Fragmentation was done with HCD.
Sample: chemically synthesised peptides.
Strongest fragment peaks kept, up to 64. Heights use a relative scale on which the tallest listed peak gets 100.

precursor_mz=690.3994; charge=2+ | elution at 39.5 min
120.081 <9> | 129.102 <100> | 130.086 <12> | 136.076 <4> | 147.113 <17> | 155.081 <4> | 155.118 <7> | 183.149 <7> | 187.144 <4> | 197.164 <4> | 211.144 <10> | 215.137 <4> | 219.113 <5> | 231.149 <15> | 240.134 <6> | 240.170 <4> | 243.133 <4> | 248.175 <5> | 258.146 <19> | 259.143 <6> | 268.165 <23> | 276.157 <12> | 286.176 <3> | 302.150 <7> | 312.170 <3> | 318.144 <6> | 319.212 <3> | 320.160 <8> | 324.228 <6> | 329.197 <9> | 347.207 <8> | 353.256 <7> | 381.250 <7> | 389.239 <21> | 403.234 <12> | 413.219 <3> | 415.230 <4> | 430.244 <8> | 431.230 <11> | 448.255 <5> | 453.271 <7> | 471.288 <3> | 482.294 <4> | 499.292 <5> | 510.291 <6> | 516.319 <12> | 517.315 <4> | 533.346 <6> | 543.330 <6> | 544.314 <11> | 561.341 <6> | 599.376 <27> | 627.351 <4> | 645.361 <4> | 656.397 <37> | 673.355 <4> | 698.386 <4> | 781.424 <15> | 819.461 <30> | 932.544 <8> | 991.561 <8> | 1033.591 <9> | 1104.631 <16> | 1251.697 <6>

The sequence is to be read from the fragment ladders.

A neutral mass of 1378.784 Da follows from the precursor at m/z 690.3994 with charge 2+.

Here is the y series, read from the C-terminus and starting from water plus a proton (19.018):
y1 147.113: +128.095 = K
y2 276.157: +129.044 = E
y3 389.239: +113.082 = L/I
y5 599.376: +210.137 = a gap that could be L/I + P
y6 656.397: +57.021 = G
y7 819.461: +163.064 = Y
y8 932.544: +113.083 = L/I
y9 1033.591: +101.047 = T
y11 1251.697: +218.106 = a gap that could be A + F
MH+ exceeds the last y ion by 128.09, corresponding to K

The b series is read from the N-terminus and starts from a proton (1.007):
b ion 347.207: +346.200 = an unassigned stretch
b ion 448.255: +101.048 = T
b ion 561.341: +113.086 = L/I
b ion 781.424: +220.083 = a gap that could be G + Y
b ion 991.561: +210.137 = a gap that could be L/I + P
MH+ less water exceeds the last b ion by 370.22, corresponding to an unassigned stretch

These steps get as far as K<218.106>TLYG<210.137>LEK, leaving the gaps open. L is written for L/I.

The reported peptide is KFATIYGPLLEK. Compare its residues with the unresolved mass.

218.106: FA, 218.106 by calculation
210.137: PL, 210.137 by calculation
The whole peptide comes to 1378.786 Da, against 1378.784 measured.

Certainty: confident
Explained peaks: 129.102 = y1-H2O | 656.397 = y6 | 819.461 = y7 | 599.376 = y5 | 268.165 = int(GPL) | 389.239 = y3 | 258.146 = y2-H2O | 147.113 = y1 | 781.424 = b7 | 130.086 = y1-NH3 | 276.157 = y2 | 544.314 = b5-NH3 | 431.230 = b4-NH3 | 211.144 = int(PL) | 120.081 = imm F | 329.197 = b3-H2O | 1033.591 = y9 | 932.544 = y8 | 991.561 = b9 | 430.244 = b4-H2O | 320.160 = int(FAT) | 347.207 = b3 | 302.150 = int(FAT-H2O) | 381.250 = int(GPLL) | 183.149 = int(PL-CO) | 453.271 = int(PLLE) | 1251.697 = y11 | 259.143 = b2-NH3 | 533.346 = a5 | 318.144 = int(YGP) | 561.341 = b5 | 324.228 = int(PLL) | 543.330 = b5-H2O | 248.175 = a2 | 219.113 = int(FA) | 448.255 = b4 | 215.137 = int(TI) | 155.081 = int(GP) | 136.076 = imm Y | 243.133 = int(LE) | 187.144 = int(TI-CO) | 319.212 = a3 | 286.176 = int(ATI)